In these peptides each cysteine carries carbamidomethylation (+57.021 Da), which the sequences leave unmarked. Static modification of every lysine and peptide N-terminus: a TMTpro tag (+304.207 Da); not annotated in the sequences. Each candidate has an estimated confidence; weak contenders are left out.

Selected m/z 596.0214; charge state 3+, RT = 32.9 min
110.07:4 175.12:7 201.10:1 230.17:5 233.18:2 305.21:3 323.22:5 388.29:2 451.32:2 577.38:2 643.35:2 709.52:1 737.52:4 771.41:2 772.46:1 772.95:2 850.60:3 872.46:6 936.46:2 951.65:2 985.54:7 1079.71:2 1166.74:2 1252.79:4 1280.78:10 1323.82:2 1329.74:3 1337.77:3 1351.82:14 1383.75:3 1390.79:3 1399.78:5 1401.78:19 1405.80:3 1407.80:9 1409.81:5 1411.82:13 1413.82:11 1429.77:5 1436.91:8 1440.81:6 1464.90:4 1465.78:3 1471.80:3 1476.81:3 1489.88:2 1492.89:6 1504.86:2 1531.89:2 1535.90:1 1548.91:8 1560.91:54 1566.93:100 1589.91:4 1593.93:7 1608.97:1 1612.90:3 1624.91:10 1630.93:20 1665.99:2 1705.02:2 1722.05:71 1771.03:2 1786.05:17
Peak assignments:
175.12	y1+
305.21	whole tag
643.35	y6-CH4SO+
709.52	a1+
737.52	b1+
771.41	y7-CH4SO+
850.60	b2+
872.46	y8-CH4SO+
936.46	y8+
951.65	b3+
985.54	y9-CH4SO+
1079.71	b4+
1166.74	b5+
1252.79	a6+
1280.78	b6+
1323.82	a7+
1351.82	b7+
1436.91	a8+
1464.90	b8+
1593.93	b9-H2O+
1786.05	precursor+
Candidate sequences:
1) KITQSNAIM[+15.9949]R [0.90]
PTMs: oxidation on M9
Calculated mass: 1785.0428 Da
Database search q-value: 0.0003
Measured neutral mass: 1785.042 Da
Order taken from the database: none

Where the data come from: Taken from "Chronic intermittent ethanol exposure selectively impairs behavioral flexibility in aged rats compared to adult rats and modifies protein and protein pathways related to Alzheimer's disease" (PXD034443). Organism(s): Rattus norvegicus. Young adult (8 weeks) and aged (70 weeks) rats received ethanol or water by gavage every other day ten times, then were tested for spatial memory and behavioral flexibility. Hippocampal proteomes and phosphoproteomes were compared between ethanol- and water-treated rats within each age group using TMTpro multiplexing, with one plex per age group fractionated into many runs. The protease used was trypsin. The data come from Q Exactive HF.